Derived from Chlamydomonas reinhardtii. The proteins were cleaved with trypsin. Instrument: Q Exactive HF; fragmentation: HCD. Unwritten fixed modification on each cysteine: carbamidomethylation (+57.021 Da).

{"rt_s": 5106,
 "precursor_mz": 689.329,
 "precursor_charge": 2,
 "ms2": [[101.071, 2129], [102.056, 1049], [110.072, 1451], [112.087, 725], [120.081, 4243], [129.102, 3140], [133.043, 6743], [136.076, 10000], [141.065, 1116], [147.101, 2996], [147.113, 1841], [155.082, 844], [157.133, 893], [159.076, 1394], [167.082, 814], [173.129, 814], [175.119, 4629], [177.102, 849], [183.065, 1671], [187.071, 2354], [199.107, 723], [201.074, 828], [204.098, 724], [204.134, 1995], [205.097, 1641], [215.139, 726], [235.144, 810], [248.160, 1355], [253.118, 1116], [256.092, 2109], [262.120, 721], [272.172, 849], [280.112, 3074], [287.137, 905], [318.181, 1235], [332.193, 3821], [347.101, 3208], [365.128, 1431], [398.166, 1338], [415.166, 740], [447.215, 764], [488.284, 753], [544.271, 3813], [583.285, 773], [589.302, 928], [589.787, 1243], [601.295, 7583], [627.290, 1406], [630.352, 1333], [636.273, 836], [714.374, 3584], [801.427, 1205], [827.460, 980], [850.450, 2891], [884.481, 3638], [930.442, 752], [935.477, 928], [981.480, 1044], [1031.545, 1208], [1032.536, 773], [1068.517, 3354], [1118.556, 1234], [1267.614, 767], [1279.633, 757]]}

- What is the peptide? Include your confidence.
  GECFGLLGPN(+0.98)GAGK, 0.99

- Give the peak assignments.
  601.295 [y7], 133.043 [C(cam) immonium], 120.081 [F immonium], 332.193 [y4], 544.271 [y6], 884.481 [y10], 714.374 [y8], 347.101 [b3], 129.102 [y1-H2O], 187.071 [b2], 204.134 [y2], 147.113 [y1], 365.128 [internal-CFG], 159.076 [a2], 398.166 [internal-PN(+0.98)GAG], 318.181 [internal-FGL], 1031.545 [y11], 102.056 [E immonium], 827.460 [y9], 447.215 [y5]

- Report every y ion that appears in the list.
  y1, y2, y4, y5, y6, y7, y8, y9, y10 and y11.

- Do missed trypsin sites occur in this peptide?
  None were missed.

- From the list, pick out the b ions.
  b2 and b3.